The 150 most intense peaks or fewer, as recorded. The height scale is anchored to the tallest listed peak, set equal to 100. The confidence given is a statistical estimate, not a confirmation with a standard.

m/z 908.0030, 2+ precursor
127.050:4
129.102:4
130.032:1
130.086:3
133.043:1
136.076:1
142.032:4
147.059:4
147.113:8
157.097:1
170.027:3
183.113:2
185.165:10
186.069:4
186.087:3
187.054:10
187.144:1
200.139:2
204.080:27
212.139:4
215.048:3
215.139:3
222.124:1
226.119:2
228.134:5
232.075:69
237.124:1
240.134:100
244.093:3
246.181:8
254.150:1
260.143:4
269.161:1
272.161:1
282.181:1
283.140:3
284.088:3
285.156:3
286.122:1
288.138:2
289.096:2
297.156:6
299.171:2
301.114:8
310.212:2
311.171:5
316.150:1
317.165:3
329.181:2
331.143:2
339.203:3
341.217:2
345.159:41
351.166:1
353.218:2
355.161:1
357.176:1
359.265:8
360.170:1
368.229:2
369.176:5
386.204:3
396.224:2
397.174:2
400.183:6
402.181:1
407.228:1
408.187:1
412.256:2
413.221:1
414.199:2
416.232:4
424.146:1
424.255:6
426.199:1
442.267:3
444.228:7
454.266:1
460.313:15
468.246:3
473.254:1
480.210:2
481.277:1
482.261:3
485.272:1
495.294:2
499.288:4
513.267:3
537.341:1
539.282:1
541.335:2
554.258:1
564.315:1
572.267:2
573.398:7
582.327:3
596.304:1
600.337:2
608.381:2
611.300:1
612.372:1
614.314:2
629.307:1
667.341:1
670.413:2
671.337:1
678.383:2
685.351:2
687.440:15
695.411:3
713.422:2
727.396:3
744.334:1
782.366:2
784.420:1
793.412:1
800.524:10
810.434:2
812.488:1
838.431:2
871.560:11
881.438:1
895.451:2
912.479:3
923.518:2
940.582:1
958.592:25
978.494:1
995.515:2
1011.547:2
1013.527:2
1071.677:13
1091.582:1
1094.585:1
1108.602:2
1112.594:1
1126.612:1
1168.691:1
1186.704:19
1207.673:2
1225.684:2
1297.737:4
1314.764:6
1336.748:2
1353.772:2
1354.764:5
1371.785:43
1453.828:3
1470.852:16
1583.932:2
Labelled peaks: y1 +K at 147.113, y2 +V at 246.181, y3 +L at 359.265, y4 +T at 460.313, y5 +L at 573.398, y6 +N at 687.440, y7 +L at 800.524, y8 +A at 871.560, y9 +S at 958.592, y10 +L at 1071.677, y11 +D at 1186.704, y12 +Q at 1314.764, y13 +G at 1371.785, y14 +V at 1470.852, y15 +I at 1583.932, b2 +GC(+71.04) at 232.075, b3 +I at 345.159, b4 +V at 444.228, b6 +GQ at 629.307, b7 +D at 744.334, y1-H2O at 129.102, y1-NH3 at 130.086, y6-NH3 at 670.413, y9-H2O at 940.582, y11-H2O at 1168.691, y12-NH3 at 1297.737, y13-H2O at 1353.772, y13-NH3 at 1354.764, y14-NH3 at 1453.828, b6-H2O at 611.300, a2 at 204.080, a3 at 317.165, a4 at 416.232, internal VG at 157.097, internal GQ at 186.087, internal LT-CO at 187.144, internal LN-CO at 200.139, internal LT at 215.139, internal LN at 228.134, internal QD at 244.093, internal LSA-H2O at 254.150, internal C(+71.04)I-CO at 260.143, internal LSA at 272.161, internal VGQ at 285.156, internal C(+71.04)I at 288.138, internal ALN at 299.171, internal GQD at 301.114, internal NLT-H2O at 311.171, internal DLS at 316.150, internal NLT at 329.181, internal LNL at 341.217, internal QDL at 357.176, internal SALN at 386.204, internal VGQD at 400.183, internal ALNL at 412.256, internal GQDL at 414.199, internal LNLT at 442.267
Suggested sequence: GC(+71.04)IVGQDLSALNLTLVK - 75%

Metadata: Source organism: Plasmodium falciparum 3D7. Experimental condition: strain: 3D7; genotype: PfMed31 HA-tagged; treatment: bait: PfMed31-HA. The digestion used trypsin. The data come from Q Exactive.